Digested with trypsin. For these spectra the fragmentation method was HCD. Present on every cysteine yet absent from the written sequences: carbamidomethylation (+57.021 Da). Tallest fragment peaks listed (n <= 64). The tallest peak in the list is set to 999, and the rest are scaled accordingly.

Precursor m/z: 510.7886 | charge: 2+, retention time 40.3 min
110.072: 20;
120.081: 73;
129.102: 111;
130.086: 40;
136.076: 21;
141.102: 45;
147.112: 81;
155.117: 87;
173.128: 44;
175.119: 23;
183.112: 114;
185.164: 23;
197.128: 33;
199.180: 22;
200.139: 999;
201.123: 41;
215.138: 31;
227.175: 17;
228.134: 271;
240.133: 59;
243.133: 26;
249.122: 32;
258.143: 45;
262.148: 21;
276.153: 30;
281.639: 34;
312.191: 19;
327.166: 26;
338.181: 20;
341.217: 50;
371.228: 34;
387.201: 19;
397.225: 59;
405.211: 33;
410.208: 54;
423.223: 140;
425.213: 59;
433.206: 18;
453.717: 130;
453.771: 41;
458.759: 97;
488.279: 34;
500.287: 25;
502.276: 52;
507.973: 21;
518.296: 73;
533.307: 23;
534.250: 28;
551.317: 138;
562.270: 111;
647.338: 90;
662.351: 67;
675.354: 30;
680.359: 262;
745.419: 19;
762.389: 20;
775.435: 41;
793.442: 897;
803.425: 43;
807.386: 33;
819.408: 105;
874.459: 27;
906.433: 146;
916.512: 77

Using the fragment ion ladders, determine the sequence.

Converting the precursor at m/z 510.7886 (2+) to neutral mass gives 1019.563 Da.

The y ladder begins at 19.018 (water plus a proton) and is read from the C-terminus:
y1 147.112: +128.094 = K
y2 276.153: +129.041 = E
y3 423.223: +147.070 = F
y4 551.317: +128.094 = K
y5 680.359: +129.042 = a mass that would fit E
y6 793.442: +113.083 = L/I
Remainder from the last y ion to MH+: 227.13 = a gap (could be A + R, or L/I + N, or Q + V, in either order)

From a start of one proton (1.007), the b ions read from the N-terminal end:
b2 228.134: +227.127 = a gap (could be A + R, or L/I + N, or Q + V, in either order)
b3 341.217: +113.083 = L/I
b? 745.419: +404.202 = residues not identified by this step
b? 874.459: +129.040 = E
From the final b ion to the full peptide (MH+, water subtracted): 128.10 = K

So far the sequence reads {227.127}L{129.042}KFEK, with masses in place of the unread parts. Leu and Ile weigh the same, so both are written L.

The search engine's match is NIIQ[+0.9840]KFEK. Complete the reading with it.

The gap of 227.127 is NI, calculated 227.127.
The gap of 129.042 is Q[+0.9840], calculated 129.043.
Total: 1019.565 Da calculated, 1019.563 Da from the precursor.

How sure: very high
Fragment assignments:
147.11	y1
276.15	y2
423.22	y3
551.32	y4
680.36	y5
793.44	y6
397.23	y6 2+
453.77	y7 2+
228.13	b2
341.22	b3
745.42	b6
874.46	b7
129.10	y1-H2O
130.09	y1-NH3
258.14	y2-H2O
405.21	y3-H2O
533.31	y4-H2O
662.35	y5-H2O
775.44	y6-H2O
200.14	a2
502.28	p-NH3 2+
199.18	int II-CO
215.14	int IQ[+0.9840]-CO
227.18	int II
243.13	int IQ[+0.9840]
371.23	int IQ[+0.9840]K
518.30	int IQ[+0.9840]KF
534.25	int Q[+0.9840]KFE
120.08	immonium F